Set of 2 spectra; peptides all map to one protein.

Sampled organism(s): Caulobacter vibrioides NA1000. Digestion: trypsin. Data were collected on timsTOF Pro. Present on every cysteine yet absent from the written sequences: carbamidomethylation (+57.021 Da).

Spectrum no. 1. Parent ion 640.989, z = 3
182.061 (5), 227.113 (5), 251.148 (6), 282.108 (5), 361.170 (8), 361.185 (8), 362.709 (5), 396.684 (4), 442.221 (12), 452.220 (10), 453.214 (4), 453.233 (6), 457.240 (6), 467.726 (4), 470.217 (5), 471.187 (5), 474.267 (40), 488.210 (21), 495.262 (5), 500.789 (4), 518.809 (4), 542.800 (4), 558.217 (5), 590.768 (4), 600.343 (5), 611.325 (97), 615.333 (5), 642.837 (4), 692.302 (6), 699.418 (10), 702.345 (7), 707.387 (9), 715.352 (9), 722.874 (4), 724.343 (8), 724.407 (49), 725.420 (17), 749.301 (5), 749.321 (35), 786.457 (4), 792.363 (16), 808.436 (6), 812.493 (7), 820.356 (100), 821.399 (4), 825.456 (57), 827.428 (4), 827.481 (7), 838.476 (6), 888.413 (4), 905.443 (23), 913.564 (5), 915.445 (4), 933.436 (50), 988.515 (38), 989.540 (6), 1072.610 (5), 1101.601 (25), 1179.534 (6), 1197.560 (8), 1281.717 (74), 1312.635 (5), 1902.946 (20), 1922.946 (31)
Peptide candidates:
  RDTDFGGALYTLHLGER	almost certain
Annotation:
182.061 5 n/a
227.113 5 n/a
251.148 6 int. LH
282.108 5 n/a
361.170 8 n/a
361.185 8 y3
362.709 5 y6++
396.684 4 n/a
442.221 12 n/a
452.220 10 n/a
453.214 4 n/a
453.233 6 n/a
457.240 6 y4-NH3
467.726 4 n/a
470.217 5 n/a
471.187 5 b4-NH3
474.267 40 y4
488.210 21 b4
495.262 5 n/a
500.789 4 n/a
518.809 4 n/a
542.800 4 y9-NH3++
558.217 5 n/a
590.768 4 b11-NH3++
600.343 5 n/a
611.325 97 y5
615.333 5 y11++
642.837 4 n/a
692.302 6 b6
699.418 10 n/a
702.345 7 n/a
707.387 9 y6-NH3
715.352 9 b13-H2O++
722.874 4 n/a
724.343 8 b13++
724.407 49 y6
725.420 17 n/a
749.301 5 n/a
749.321 35 b7
786.457 4 n/a
792.363 16 a8
808.436 6 y7-NH3
812.493 7 n/a
820.356 100 b8
821.399 4 n/a
825.456 57 y7
827.428 4 n/a
827.481 7 n/a
838.476 6 n/a
888.413 4 n/a
905.443 23 a9
913.564 5 n/a
915.445 4 b9-H2O
933.436 50 b9
988.515 38 y8
989.540 6 n/a
1072.610 5 n/a
1101.601 25 y9
1179.534 6 b11-H2O
1197.560 8 b11
1281.717 74 n/a
1312.635 5 n/a
1902.946 20 n/a
1922.946 31 n/a

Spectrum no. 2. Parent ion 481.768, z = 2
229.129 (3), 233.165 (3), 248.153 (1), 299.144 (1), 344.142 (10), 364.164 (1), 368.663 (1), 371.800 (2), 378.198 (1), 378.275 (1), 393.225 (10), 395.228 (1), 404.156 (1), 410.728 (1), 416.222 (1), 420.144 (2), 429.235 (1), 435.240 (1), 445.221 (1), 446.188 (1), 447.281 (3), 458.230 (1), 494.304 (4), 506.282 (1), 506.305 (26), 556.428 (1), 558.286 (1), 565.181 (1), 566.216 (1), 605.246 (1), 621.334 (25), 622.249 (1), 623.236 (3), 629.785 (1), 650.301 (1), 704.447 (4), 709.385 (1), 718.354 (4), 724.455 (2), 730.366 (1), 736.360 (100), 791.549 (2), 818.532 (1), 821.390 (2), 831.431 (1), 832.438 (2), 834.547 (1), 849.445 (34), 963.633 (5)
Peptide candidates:
  LLDDLFAR	almost certain
Annotation:
229.129 3 y2-NH3
233.165 3 n/a
248.153 1 n/a
299.144 1 n/a
344.142 10 int. LDD
364.164 1 n/a
368.663 1 n/a
371.800 2 n/a
378.198 1 n/a
378.275 1 n/a
393.225 10 y3
395.228 1 n/a
404.156 1 n/a
410.728 1 n/a
416.222 1 y7-H2O++
420.144 2 n/a
429.235 1 n/a
435.240 1 n/a
445.221 1 n/a
446.188 1 n/a
447.281 3 n/a
458.230 1 n/a
494.304 4 n/a
506.282 1 n/a
506.305 26 y4
556.428 1 n/a
558.286 1 n/a
565.181 1 n/a
566.216 1 n/a
605.246 1 n/a
621.334 25 y5
622.249 1 n/a
623.236 3 n/a
629.785 1 n/a
650.301 1 n/a
704.447 4 n/a
709.385 1 n/a
718.354 4 y6-H2O
724.455 2 n/a
730.366 1 n/a
736.360 100 y6
791.549 2 n/a
818.532 1 n/a
821.390 2 n/a
831.431 1 y7-H2O
832.438 2 n/a
834.547 1 n/a
849.445 34 y7
963.633 5 n/a

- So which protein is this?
  GNAT-family holdfast biogenesis protein HfsK (hfsK, A0A0H3CE47).

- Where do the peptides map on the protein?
  LLDDLFAR (216-223), RDTDFGGALYTLHLGER (224-240).

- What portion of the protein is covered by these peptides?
  25 of 361 residues, which is 7%.